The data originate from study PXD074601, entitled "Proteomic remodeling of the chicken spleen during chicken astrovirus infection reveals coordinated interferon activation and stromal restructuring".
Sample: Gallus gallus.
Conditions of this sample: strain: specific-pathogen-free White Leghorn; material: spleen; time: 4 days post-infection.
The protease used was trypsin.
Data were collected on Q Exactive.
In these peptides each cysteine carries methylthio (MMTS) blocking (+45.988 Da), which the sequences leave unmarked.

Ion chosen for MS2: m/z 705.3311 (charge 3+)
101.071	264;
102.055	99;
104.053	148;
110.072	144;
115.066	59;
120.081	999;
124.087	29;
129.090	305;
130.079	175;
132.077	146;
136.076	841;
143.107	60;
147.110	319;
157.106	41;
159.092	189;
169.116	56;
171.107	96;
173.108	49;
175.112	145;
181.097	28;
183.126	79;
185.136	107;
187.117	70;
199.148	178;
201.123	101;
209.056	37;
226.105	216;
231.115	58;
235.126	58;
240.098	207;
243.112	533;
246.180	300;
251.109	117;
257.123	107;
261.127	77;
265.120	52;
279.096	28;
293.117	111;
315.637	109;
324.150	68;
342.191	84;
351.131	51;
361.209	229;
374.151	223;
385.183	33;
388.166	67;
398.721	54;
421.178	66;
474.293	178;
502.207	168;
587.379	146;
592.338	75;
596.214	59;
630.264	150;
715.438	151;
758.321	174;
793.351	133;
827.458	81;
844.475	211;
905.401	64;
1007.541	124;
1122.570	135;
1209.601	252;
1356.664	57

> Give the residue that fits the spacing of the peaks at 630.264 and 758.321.
That is a gap of 128.057, so it matches glutamine (Q) (residue mass 128.059).

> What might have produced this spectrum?
- NQMQQQFSDYEQLLDVK (99%)

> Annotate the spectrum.
| m/z | ion |
|---|---|
| 101.071 | Q immonium |
| 102.055 | E immonium |
| 104.053 | M immonium |
| 120.081 | F immonium |
| 136.076 | Y immonium |
| 147.110 | y1 |
| 243.112 | b2 |
| 246.180 | y2 |
| 257.123 | QQ internal |
| 279.096 | DY internal |
| 361.209 | y3 |
| 374.151 | b3 |
| 385.183 | QQQ internal |
| 388.166 | QMQ internal |
| 474.293 | y4 |
| 502.207 | b4 |
| 587.379 | y5 |
| 630.264 | b5 |
| 715.438 | y6 |
| 758.321 | b6 |
| 827.458 | y7-NH3 |
| 844.475 | y7 |
| 905.401 | b7 |
| 1007.541 | y8 |
| 1122.570 | y9 |
| 1209.601 | y10 |
| 1356.664 | y11 |

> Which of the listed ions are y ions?
y1, y2, y3, y4, y5, y6, y7, y8, y9, y10 and y11.

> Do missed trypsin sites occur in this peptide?
Missed sites: 0.

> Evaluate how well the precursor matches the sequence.
Taking 705.3335 as the calculated m/z, the error equals -3.4 ppm.